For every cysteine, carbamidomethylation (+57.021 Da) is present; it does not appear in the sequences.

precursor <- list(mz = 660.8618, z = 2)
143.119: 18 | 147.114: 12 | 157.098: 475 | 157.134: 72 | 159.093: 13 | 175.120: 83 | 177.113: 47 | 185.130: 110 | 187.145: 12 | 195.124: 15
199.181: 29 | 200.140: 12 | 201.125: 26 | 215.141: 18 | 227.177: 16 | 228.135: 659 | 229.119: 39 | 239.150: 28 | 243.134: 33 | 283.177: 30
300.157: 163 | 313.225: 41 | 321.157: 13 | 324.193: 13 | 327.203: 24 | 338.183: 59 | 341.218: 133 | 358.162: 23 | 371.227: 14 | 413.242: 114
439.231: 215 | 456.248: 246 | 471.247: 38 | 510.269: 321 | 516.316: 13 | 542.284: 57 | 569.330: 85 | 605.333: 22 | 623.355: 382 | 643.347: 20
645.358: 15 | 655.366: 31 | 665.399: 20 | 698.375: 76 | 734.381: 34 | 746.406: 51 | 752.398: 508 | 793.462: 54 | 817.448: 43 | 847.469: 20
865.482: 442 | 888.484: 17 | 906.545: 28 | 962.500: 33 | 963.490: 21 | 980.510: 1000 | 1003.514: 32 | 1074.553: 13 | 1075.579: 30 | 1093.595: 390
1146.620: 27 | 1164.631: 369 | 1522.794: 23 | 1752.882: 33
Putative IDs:
1. [+43.0058]-LALDIEIATYR	0.45
2. [+43.0058]-LALDLEIATYR	0.45
Measured neutral mass: 1319.709 Da
Peak annotations (first sequence): y8 at 980.510; b2 at 228.135; y6 at 752.398; b1 at 157.098; y7 at 865.482; y9 at 1093.595; y5 at 623.355; y10 at 1164.631; y4 at 510.269; b4 at 456.248; y3 at 439.231; internal ALD at 300.157; b3 at 341.218; internal ALDI at 413.242; internal AL at 185.130; b5 at 569.330; y1 at 175.120; b6 at 698.375; internal AL-28 at 157.134; y2 at 338.183; a3 at 313.225; internal LD at 229.119; internal LDIE at 471.247; y6-18 at 734.381; y8-18 at 962.500; internal IE at 243.134; y9-18 at 1075.579; b10 at 1146.620; internal LD-28 at 201.125; internal DIE at 358.162; y8-17 at 963.490; y7-18 at 847.469; internal IE-28 at 215.141; y2-17 at 321.157; a2 at 200.140

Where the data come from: The sample material stems from Homo sapiens. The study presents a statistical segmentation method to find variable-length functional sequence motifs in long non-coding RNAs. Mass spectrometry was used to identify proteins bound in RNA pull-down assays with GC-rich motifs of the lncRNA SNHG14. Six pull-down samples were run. The digesting enzyme was trypsin. Recorded on Orbitrap Exploris 480. Fragment m/z values are singly charged equivalents where a charge could be assigned, and as recorded otherwise.